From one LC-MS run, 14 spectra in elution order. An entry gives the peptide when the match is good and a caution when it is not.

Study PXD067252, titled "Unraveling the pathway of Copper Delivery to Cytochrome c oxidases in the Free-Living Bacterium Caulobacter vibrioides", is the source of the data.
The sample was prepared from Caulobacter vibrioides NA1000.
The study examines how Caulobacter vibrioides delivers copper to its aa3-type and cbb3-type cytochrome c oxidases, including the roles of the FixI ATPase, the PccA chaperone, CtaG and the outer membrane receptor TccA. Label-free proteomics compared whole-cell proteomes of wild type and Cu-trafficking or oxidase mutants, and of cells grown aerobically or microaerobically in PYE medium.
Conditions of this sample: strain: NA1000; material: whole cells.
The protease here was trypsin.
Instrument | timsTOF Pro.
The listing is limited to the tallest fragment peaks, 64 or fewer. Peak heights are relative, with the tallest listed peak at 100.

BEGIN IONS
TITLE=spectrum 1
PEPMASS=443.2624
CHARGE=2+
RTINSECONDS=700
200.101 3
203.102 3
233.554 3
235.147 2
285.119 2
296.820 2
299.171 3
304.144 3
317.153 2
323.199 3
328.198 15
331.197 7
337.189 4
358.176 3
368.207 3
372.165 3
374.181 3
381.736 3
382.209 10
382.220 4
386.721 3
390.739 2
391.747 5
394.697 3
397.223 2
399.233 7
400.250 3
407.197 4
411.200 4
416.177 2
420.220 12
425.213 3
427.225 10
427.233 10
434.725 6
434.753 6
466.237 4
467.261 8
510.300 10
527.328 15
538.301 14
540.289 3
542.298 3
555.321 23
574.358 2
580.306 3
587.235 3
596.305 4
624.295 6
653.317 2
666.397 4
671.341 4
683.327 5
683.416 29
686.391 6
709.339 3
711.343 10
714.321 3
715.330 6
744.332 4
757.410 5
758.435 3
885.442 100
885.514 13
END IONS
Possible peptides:
- KAGANLKPS - 0.99
Modifications: none; Formula: C38H68N12O12
Peak assignments:
m/z 200.101: internal AGA
m/z 203.102: y2+
m/z 299.171: internal ANL
m/z 328.198: b4+
m/z 331.197: y3+
m/z 381.736: b8-H2O++
m/z 382.220: b8-NH3++
m/z 390.739: b8++
m/z 425.213: b5-NH3+
m/z 434.753: prec-NH3++
m/z 527.328: a6+
m/z 538.301: b6-NH3+
m/z 555.321: b6+
m/z 666.397: b7-NH3+
m/z 683.416: b7+
m/z 686.391: y7+
m/z 757.410: y8+
m/z 885.514: prec+

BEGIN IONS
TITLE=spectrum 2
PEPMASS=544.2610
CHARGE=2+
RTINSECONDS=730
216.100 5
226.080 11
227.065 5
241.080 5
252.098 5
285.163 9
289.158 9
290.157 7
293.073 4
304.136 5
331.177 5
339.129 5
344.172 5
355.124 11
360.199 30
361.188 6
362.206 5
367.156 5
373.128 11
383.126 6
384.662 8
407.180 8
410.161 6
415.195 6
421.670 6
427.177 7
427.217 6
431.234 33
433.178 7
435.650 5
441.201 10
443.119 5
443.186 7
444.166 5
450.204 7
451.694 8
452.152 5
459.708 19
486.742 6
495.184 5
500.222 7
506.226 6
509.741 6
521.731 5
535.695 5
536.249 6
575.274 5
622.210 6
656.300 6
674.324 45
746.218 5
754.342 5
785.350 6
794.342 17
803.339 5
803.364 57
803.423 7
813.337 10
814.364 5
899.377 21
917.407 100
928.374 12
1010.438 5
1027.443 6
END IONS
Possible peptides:
- AVNEENAAGGR - 0.99
Modifications: none; Formula: C42H70N16O18
Peak assignments:
m/z 289.158: y3+
m/z 360.199: y4+
m/z 431.234: y5+
m/z 450.204: y9-H2O++
m/z 500.222: y10-NH3++
m/z 674.324: y7+
m/z 785.350: y8-H2O+
m/z 803.364: y8+
m/z 917.407: y9+

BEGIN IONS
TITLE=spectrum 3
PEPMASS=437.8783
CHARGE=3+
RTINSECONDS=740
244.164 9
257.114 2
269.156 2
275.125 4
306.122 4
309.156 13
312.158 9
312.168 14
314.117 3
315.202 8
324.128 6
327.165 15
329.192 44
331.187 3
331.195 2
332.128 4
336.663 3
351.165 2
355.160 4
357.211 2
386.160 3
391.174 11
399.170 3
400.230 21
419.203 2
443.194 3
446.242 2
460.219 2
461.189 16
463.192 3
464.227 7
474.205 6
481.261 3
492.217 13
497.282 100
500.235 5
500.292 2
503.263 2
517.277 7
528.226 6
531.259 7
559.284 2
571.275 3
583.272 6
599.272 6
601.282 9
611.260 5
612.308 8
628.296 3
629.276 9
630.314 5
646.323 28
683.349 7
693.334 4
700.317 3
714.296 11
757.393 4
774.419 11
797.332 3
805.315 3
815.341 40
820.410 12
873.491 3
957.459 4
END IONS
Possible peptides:
- TN[-17.0265]GVHHADPAPGR - 0.70
Peak assignments:
m/z 275.125: internal HH
m/z 312.168: y3-NH3+
m/z 324.128: internal HAD
m/z 327.165: a4+
m/z 329.192: y3+
m/z 355.160: b4+
m/z 391.174: internal N[-17.0265]GVH
m/z 399.170: b8-H2O++
m/z 400.230: y4+
m/z 461.189: internal HHAD
m/z 464.227: a5+
m/z 474.205: b5-H2O+
m/z 492.217: b5+
m/z 497.282: y5+
m/z 601.282: a6+
m/z 611.260: b6-H2O+
m/z 612.308: y6+
m/z 629.276: b6+
m/z 683.349: y7+
m/z 700.317: b7+
m/z 797.332: b8-H2O+
m/z 815.341: b8+
m/z 820.410: y8+
m/z 957.459: y9+

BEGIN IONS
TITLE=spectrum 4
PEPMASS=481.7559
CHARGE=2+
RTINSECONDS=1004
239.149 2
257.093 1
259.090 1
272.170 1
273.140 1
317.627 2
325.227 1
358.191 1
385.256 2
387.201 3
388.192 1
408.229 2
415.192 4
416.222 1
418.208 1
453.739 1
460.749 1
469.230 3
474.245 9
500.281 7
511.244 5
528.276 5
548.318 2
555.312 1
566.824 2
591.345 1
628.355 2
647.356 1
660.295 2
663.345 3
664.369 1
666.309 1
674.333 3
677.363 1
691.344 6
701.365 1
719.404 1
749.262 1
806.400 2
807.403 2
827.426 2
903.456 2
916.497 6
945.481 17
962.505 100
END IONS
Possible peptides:
- REEIYPR - 0.80
Peak assignments:
m/z 272.170: y2+
m/z 387.201: a3+
m/z 415.192: b3+
m/z 418.208: y3-NH3+
m/z 500.281: a4+
m/z 511.244: b4-NH3+
m/z 528.276: b4+
m/z 548.318: y4+
m/z 663.345: a5+
m/z 677.363: y5+
m/z 691.344: b5+
m/z 806.400: y6+
m/z 962.505: prec+

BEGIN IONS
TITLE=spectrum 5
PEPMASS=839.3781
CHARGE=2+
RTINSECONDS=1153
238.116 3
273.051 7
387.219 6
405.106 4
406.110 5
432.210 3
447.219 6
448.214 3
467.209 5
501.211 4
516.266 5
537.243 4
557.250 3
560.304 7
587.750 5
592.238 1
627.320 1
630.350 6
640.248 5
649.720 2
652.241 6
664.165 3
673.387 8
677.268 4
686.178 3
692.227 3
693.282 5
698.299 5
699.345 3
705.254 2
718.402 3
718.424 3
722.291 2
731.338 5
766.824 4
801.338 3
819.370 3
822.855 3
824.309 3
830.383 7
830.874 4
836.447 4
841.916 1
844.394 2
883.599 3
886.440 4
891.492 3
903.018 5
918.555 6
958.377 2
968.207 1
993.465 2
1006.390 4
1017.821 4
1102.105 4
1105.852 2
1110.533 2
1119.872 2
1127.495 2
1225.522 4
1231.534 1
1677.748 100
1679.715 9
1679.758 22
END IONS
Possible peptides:
- C[+57.0215]EDKGDHYLIN[+0.9840]GQK - 0.50
- C[+57.0215]EDKGDHYLINGQ[+0.9840]K - 0.20
Peak assignments, taking the likeliest candidate:
m/z 405.106: b3+
m/z 447.219: y4+
m/z 560.304: y5+
m/z 673.387: y6+
m/z 693.282: b12-H2O++
m/z 705.254: b6+
m/z 824.309: b7-H2O+
m/z 830.383: prec-H2O++
m/z 830.874: prec-NH3++
m/z 836.447: y7+
m/z 1231.534: b10+
m/z 1677.748: prec+

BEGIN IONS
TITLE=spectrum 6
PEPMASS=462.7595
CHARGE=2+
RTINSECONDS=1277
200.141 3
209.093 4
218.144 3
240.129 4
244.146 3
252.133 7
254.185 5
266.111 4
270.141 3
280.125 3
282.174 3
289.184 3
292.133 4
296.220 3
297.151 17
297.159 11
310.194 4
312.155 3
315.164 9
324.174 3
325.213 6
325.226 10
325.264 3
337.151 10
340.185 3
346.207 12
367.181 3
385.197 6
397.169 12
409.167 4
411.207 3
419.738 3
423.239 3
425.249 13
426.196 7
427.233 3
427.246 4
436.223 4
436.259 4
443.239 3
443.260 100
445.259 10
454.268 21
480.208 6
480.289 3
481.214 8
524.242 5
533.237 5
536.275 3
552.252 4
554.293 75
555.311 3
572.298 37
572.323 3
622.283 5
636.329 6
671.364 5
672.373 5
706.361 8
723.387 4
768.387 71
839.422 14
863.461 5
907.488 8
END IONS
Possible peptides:
- ALS[-18.0106]VEPGAAK - 0.85
Modifications: dehydration on S3; Formula: C41H69N11O13
Peak assignments:
m/z 218.144: y2+
m/z 289.184: y3+
m/z 297.151: internal PGAA
m/z 346.207: y4+
m/z 427.246: y9++
m/z 443.260: y5+
m/z 554.293: y6-H2O+
m/z 572.298: y6+
m/z 636.329: b7+
m/z 671.364: y7+

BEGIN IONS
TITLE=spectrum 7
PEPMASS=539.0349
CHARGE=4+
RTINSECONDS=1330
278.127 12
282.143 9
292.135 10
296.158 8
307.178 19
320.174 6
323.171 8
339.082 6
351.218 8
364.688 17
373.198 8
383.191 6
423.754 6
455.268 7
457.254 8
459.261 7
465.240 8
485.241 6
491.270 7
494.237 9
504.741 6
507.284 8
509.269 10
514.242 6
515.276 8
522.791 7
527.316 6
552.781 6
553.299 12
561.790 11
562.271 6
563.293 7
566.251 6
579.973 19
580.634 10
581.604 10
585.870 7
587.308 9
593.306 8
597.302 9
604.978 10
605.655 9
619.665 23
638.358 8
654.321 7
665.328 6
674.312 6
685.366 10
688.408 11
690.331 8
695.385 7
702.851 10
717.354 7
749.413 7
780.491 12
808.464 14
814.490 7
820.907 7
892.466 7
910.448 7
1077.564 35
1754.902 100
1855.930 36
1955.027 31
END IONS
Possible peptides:
- TPVTPPRPDAPPAGAN[+0.9840]GRPGAR - 0.75
Peak assignments:
m/z 296.158: internal TPP
m/z 307.178: y6++
m/z 323.171: internal PPAG
m/z 364.688: y7++
m/z 552.781: y12-NH3++
m/z 553.299: y17+++
m/z 563.293: internal PPRPD
m/z 654.321: y14++
m/z 702.851: y15++
m/z 749.413: b7+
m/z 820.907: y17-NH3++
m/z 910.448: y10-NH3+
m/z 1754.902: y18+
m/z 1855.930: y19+
m/z 1955.027: y20+

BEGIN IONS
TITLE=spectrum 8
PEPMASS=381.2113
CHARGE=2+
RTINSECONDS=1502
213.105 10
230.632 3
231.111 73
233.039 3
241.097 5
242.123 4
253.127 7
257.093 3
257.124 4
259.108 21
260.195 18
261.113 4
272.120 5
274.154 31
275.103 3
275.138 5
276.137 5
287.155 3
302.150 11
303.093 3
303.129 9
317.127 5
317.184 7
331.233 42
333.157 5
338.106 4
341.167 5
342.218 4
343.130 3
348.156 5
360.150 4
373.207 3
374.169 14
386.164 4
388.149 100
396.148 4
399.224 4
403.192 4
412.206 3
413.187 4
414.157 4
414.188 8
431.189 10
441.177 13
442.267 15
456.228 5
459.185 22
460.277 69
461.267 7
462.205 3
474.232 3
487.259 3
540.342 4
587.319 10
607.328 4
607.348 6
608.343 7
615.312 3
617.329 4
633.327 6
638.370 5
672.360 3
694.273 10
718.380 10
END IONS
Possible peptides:
- AT[-18.0106]FEALK - 0.90
Modifications: dehydration on T2; Formula: C36H56N8O10
Peak assignments:
m/z 260.195: y2+
m/z 274.154: a3+
m/z 302.150: b3+
m/z 331.233: y3+
m/z 348.156: internal FEA
m/z 413.187: b4-H2O+
m/z 431.189: b4+
m/z 442.267: y4-H2O+
m/z 460.277: y4+
m/z 587.319: a6+
m/z 607.348: y5+
m/z 615.312: b6+
m/z 672.360: y6-H2O+

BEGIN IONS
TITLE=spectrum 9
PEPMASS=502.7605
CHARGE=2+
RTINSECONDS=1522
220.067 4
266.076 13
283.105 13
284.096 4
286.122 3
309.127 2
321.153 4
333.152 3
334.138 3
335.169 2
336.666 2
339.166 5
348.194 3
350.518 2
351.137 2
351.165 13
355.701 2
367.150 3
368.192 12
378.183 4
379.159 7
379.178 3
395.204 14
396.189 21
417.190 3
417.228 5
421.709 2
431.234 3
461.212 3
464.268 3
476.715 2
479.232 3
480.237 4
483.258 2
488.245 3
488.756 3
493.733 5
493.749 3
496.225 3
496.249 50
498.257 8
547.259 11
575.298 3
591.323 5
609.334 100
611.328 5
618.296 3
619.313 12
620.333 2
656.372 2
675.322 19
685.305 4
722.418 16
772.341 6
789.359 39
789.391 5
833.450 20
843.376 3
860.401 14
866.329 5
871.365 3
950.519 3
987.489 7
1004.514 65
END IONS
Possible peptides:
- GD[-18.0106]QIITGYR - 0.85
Modifications: dehydration on D2; Formula: C44H69N13O14
Peak assignments:
m/z 266.076: b3-NH3+
m/z 283.105: b3+
m/z 321.153: y2-NH3+
m/z 339.166: internal D[-18.0106]QI
m/z 368.192: a4+
m/z 378.183: b4-H2O+
m/z 379.159: b4-NH3+
m/z 395.204: y3+
m/z 396.189: b4+
m/z 417.228: y7-NH3++
m/z 479.232: y4-NH3+
m/z 493.749: prec-H2O++
m/z 496.249: y4+
m/z 591.323: y5-H2O+
m/z 609.334: y5+
m/z 722.418: y6+
m/z 833.450: y7-NH3+
m/z 1004.514: prec+

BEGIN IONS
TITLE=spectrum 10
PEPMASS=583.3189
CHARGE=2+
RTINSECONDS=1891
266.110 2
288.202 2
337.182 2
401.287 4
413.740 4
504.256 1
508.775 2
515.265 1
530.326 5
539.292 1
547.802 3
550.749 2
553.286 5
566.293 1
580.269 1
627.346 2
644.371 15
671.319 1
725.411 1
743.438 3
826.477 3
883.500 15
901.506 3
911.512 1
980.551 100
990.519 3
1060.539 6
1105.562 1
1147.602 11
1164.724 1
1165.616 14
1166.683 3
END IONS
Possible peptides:
- ANPGT[-18.0106]VNELLR - 0.90
Modifications: dehydration on T5; Formula: C50H84N16O16
Peak assignments:
m/z 266.110: b3-NH3+
m/z 288.202: y2+
m/z 401.287: y3+
m/z 413.740: y7++
m/z 504.256: b6-H2O+
m/z 530.326: y4+
m/z 539.292: y10-NH3++
m/z 547.802: y10++
m/z 580.269: internal PGT[-18.0106]VNE
m/z 627.346: y5-NH3+
m/z 644.371: y5+
m/z 743.438: y6+
m/z 826.477: y7+
m/z 883.500: y8+
m/z 980.551: y9+

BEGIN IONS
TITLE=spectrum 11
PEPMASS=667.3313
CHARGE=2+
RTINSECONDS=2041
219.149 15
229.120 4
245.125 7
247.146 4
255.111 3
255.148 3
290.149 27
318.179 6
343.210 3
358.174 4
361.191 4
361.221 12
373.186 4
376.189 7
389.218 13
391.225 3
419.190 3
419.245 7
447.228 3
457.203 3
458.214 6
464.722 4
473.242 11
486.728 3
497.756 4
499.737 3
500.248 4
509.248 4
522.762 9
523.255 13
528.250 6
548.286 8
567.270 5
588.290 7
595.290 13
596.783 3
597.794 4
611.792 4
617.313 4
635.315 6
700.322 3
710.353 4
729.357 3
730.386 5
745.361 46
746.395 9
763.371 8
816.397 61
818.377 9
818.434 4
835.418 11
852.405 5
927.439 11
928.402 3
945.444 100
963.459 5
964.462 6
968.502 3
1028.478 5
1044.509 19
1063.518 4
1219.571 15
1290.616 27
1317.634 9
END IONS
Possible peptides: not identified

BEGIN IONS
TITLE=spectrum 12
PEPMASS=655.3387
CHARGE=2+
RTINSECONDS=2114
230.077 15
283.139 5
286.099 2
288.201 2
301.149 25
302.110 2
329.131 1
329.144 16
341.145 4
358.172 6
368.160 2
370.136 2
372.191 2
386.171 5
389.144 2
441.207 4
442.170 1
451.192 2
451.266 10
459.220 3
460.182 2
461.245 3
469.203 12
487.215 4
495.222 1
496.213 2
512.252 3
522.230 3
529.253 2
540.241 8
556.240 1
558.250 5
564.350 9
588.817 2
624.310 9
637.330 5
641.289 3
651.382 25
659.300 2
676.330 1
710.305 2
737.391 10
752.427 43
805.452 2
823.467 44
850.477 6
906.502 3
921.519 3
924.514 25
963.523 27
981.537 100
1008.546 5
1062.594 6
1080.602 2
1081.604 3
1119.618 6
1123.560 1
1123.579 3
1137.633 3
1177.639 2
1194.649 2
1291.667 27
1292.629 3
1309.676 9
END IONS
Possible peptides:
- N[+0.9840]GGVGTATSLYIR - 0.99
Modifications: deamidation on N1; Formula: C56H92N16O20
Peak assignments:
m/z 230.077: b3+
m/z 288.201: y2+
m/z 301.149: a4+
m/z 329.144: b4+
m/z 358.172: a5+
m/z 368.160: b5-H2O+
m/z 386.171: b5+
m/z 451.266: y3+
m/z 459.220: a6+
m/z 469.203: b6-H2O+
m/z 487.215: b6+
m/z 540.241: b7-H2O+
m/z 558.250: b7+
m/z 564.350: y4+
m/z 588.817: y12-H2O++
m/z 641.289: b8-H2O+
m/z 651.382: y5+
m/z 659.300: b8+
m/z 752.427: y6+
m/z 805.452: y7-H2O+
m/z 823.467: y7+
m/z 906.502: y8-H2O+
m/z 924.514: y8+
m/z 963.523: y9-H2O+
m/z 981.537: y9+
m/z 1062.594: y10-H2O+
m/z 1080.602: y10+
m/z 1081.604: y10+ isotope
m/z 1119.618: y11-H2O+
m/z 1137.633: y11+
m/z 1194.649: y12+
m/z 1309.676: prec+

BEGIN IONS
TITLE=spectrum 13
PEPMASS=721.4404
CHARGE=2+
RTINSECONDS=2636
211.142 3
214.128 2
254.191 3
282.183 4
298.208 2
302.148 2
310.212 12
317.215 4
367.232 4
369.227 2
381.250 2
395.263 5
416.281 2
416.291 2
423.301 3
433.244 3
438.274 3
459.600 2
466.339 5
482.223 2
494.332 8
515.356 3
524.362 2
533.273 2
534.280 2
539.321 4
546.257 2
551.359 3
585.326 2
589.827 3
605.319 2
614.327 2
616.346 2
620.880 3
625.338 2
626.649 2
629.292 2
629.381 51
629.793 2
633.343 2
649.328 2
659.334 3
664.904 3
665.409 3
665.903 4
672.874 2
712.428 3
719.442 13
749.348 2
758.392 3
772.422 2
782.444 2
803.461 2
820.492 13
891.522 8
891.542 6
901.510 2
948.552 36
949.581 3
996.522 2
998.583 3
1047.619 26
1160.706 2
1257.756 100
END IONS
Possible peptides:
- LAPIVGATGFVVGLK - 0.99
Modifications: none; Formula: C69H116N16O17
Peak assignments:
m/z 211.142: internal PI
m/z 282.183: b3+
m/z 310.212: internal PIV
m/z 317.215: y3+
m/z 367.232: internal PIVG
m/z 381.250: internal APIV
m/z 395.263: b4+
m/z 416.291: y4+
m/z 438.274: internal PIVGA
m/z 466.339: a5+
m/z 494.332: b5+
m/z 515.356: y5+
m/z 539.321: internal PIVGAT
m/z 551.359: b6+
m/z 620.880: y13-NH3++
m/z 629.381: y13++
m/z 664.904: y14++
m/z 665.409: y14++ isotope
m/z 712.428: prec-H2O++
m/z 719.442: y7+
m/z 803.461: y8-NH3+
m/z 820.492: y8+
m/z 891.522: y9+
m/z 948.552: y10+
m/z 1047.619: y11+
m/z 1160.706: y12+
m/z 1257.756: y13+

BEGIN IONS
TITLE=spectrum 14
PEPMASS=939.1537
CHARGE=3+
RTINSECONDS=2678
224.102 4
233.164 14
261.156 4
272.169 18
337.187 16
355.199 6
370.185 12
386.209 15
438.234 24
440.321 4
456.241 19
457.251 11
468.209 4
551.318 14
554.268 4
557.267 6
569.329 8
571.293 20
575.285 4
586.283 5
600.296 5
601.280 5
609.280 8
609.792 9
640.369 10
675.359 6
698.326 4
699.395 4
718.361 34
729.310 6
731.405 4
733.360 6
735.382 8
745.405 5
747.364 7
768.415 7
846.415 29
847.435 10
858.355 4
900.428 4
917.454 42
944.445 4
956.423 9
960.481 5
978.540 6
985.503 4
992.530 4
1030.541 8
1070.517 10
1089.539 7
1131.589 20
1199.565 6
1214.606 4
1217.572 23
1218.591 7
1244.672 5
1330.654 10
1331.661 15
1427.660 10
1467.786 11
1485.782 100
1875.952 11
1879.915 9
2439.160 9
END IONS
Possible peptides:
- FIVN[+0.9840]GSNINQEIPGSLTLAQFNANPR - 0.80
- FIVNGSN[+0.9840]INQEIPGSLTLAQFNANPR - 0.20
Peak assignments, taking the likeliest candidate:
m/z 233.164: a2+
m/z 261.156: b2+
m/z 272.169: y2+
m/z 355.199: internal IPGS
m/z 386.209: y3+
m/z 456.241: internal PGSLT
m/z 457.251: y4+
m/z 554.268: y5-NH3+
m/z 569.329: internal PGSLTL
m/z 571.293: y5+
m/z 718.361: y6+
m/z 733.360: b7+
m/z 846.415: y7+
m/z 900.428: y8-NH3+
m/z 917.454: y8+
m/z 960.481: b9+
m/z 985.503: y18++
m/z 1030.541: y9+
m/z 1070.517: b10-H2O+
m/z 1131.589: y10+
m/z 1199.565: b11-H2O+
m/z 1217.572: b11+
m/z 1244.672: y11+
m/z 1330.654: b12+
m/z 1331.661: b12+ isotope
m/z 1467.786: y14-H2O+
m/z 1485.782: y14+
m/z 2439.160: y23-NH3+